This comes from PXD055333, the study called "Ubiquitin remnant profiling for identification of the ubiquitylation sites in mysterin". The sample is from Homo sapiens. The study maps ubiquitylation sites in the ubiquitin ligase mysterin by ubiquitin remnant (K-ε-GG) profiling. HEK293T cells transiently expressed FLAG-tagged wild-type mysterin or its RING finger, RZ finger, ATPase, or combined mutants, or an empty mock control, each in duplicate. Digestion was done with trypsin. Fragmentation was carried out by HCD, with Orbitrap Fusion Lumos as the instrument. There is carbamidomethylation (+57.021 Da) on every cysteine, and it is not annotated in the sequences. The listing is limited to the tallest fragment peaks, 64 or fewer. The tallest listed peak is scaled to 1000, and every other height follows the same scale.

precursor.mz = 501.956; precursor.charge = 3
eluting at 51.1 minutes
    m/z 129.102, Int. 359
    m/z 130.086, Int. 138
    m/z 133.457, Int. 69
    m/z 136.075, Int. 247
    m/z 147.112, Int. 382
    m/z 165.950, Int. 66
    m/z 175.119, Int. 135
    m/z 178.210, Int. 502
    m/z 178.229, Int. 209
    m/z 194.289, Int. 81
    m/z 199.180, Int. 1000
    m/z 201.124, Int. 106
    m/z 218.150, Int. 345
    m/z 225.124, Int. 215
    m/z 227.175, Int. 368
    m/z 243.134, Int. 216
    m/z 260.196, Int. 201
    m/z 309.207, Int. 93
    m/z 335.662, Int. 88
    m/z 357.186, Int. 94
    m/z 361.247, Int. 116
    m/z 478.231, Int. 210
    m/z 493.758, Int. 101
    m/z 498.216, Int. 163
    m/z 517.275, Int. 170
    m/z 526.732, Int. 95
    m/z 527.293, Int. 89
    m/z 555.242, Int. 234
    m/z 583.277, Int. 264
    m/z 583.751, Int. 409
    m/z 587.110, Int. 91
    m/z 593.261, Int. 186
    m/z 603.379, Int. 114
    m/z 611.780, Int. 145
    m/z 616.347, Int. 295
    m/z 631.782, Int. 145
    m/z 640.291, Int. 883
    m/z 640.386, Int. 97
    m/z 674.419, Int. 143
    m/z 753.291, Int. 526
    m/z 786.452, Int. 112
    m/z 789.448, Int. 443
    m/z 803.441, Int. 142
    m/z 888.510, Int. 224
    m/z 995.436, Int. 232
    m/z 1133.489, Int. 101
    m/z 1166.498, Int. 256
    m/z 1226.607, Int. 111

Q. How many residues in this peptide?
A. Residues: 12.

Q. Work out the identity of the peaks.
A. y1 +K at 147.112 | y2 +L at 260.196 | y3 +T at 361.247 | y4 +K(gg) at 603.379 | y5 +A at 674.419 | y6 +D at 789.448 | y7 +V at 888.510 | b4 at 517.275 | b5 +V at 616.347 | y1-H2O at 129.102 | y1-NH3 at 130.086

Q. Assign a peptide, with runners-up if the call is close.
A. KTWTVVDAK(gg)TLK (0.99)

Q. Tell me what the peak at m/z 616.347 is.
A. The signal at m/z 616.347 is annotated b5: the first 5 residues (KTWTV), charge 1+.